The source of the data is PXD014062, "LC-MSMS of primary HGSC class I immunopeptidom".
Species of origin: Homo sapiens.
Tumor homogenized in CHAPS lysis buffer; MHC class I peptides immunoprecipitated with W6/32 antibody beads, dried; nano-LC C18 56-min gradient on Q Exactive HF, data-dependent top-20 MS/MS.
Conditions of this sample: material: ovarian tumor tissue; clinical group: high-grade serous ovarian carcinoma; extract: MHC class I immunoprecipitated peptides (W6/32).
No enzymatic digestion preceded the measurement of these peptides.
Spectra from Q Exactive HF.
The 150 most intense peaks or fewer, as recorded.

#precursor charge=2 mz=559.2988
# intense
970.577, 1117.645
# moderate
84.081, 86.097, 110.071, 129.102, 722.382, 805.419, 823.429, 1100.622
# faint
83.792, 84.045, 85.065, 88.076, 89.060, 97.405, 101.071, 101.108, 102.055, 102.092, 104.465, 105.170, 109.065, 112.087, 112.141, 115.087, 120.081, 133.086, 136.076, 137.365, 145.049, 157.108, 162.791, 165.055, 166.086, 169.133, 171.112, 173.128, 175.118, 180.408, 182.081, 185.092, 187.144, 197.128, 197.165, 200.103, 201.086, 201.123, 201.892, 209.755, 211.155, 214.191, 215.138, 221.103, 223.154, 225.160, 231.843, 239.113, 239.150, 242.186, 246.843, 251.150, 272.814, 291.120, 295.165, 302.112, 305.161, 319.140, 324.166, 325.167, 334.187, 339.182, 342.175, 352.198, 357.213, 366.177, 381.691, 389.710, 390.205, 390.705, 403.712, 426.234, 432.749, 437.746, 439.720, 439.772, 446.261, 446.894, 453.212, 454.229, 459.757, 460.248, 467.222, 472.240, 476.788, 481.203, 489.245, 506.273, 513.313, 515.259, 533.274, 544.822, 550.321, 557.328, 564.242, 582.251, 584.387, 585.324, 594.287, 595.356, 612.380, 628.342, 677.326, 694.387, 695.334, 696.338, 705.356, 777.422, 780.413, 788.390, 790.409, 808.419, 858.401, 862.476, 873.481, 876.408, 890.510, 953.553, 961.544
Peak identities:
182.081	y1 +Y
295.165	y2 +L
533.274	y4 +HT
876.408	y7 +DDL
242.186	b2 +KL
357.213	b3 +D
472.240	b4 +D
585.324	b5 +L
722.382	b6 +H
823.429	b7 +T
515.259	y4-H2O
628.342	y5-H2O
858.401	y7-H2O
225.160	b2-NH3
454.229	b4-H2O
705.356	b6-NH3
805.419	b7-H2O
459.757	b8-H2O++
460.248	b8-NH3++
101.108	a1
214.191	a2
557.328	a5
694.387	a6
334.187	int LHT-H2O
352.198	int LHT
366.177	int DLH
467.222	int DLHT
481.203	int DDLH
84.081	immonium K-NH3
86.097	immonium L/I
110.071	immonium H
136.076	immonium Y
Peptide: KLDDLHTLY (confident, 99%)
Chemical formula: C51H80N12O16
Monoisotopic mass: 1116.5815 Da
Mass error: +1.4 ppm
Share of listed intensity explained: 31%
Cleavages seen: 7 of 8
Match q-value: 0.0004
Taxon: Homo sapiens
Precursor neutral mass: 1116.583 Da
Order not fixed by the main ion series: K1-L2